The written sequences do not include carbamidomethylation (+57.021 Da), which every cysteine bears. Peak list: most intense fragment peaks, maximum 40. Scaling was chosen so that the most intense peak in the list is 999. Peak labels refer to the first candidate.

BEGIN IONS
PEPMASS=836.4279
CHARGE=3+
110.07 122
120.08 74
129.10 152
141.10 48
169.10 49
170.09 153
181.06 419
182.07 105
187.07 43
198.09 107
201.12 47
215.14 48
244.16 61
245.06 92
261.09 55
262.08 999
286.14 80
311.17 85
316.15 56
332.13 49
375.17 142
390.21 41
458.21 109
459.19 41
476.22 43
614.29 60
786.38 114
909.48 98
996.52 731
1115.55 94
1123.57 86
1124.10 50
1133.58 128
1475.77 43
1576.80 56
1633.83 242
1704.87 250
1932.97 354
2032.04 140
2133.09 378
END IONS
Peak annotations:
imm(H)	110.07
b2-CH4SO	198.09
internal TV	201.12
internal IT	215.14
b2-NH3	245.06
b2	262.08
b3-CH4SO	311.17
b3	375.17
y4	390.21
b4-H2O	458.21
b4-NH3	459.19
b4	476.22
y6	614.29
y8	786.38
y18++	909.48
y10	996.52
y11	1133.58
y14	1475.77
y15	1576.80
y16	1633.83
y17	1704.87
y19	1932.97
y20	2032.04
y21	2133.09
Suggested sequence: NM[Oxidation]ITVDLAGTTLQHPITASHGASR (confidence 99%)
Modified residues: oxidation on M2; Calculated mass: 2506.2598 Da; Error: +0.8 ppm; Intensity explained: 74%; Precursor neutral mass: 2506.262 Da

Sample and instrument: Cleaved with trypsin. The peptides were measured on Q Exactive. Charge deconvolution was applied to those fragments whose charge was readable.